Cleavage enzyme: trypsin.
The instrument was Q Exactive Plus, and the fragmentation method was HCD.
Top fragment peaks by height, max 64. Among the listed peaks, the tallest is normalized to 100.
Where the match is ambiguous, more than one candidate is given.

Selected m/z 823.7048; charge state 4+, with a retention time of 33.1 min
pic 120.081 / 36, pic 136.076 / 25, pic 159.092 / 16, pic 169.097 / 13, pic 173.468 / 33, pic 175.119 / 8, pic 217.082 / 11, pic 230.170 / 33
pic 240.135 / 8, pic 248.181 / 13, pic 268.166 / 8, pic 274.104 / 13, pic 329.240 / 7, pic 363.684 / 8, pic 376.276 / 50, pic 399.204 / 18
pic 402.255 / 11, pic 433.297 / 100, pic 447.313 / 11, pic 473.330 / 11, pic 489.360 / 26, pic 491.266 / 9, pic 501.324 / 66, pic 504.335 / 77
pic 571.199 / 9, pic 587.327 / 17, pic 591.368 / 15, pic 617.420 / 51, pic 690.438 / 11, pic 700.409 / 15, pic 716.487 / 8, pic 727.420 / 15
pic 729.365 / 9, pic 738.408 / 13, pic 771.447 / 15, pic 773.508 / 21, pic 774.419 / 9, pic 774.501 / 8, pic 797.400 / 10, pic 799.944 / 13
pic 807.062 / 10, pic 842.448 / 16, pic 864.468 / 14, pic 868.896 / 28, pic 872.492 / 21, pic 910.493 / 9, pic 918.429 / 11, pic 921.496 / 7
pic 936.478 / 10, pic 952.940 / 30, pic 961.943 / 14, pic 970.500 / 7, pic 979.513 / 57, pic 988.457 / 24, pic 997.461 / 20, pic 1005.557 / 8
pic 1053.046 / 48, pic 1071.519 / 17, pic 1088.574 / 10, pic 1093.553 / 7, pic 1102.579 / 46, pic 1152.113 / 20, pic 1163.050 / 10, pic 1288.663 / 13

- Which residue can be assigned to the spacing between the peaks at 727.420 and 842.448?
  A residue mass of 115.027, that of asparagine (N) with deamidation, matches the observed gap of 115.028.

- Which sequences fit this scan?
  [+229.1629]-TAVPEN[+0.9840]GGDIGK[+229.1629]ETEFVVSEGVLAGK[+229.1629] (99%)

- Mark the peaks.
  y2 = 433.297, y3 = 504.335, b3 = 501.324, b15++ = 979.513, y4 = 617.420, y1 = 376.276, b16++ = 1053.046, b17++ = 1102.579, imm(F) = 120.081, whole tag = 230.170, y6 = 773.508, b18++ = 1152.113, b9 = 1071.519, b6 = 842.448, b5 = 727.420, b13++ = 864.468, b21++ = 1288.663, int SEG = 274.104, b12++ = 799.944, a3 = 473.330, int SE = 217.082, b2 = 402.255, int PEN[+0.9840]GGD = 571.199, int AVP = 268.166, y5 = 716.487, b15-H2O++ = 970.500

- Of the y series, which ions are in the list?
  y1, y2, y3, y4, y5 and y6.

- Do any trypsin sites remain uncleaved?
  It contains 1, located after K12.

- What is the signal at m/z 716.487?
  The ion observed at m/z 716.487 is y5. It represents the last 5 residues (VLAGK), charge 1+.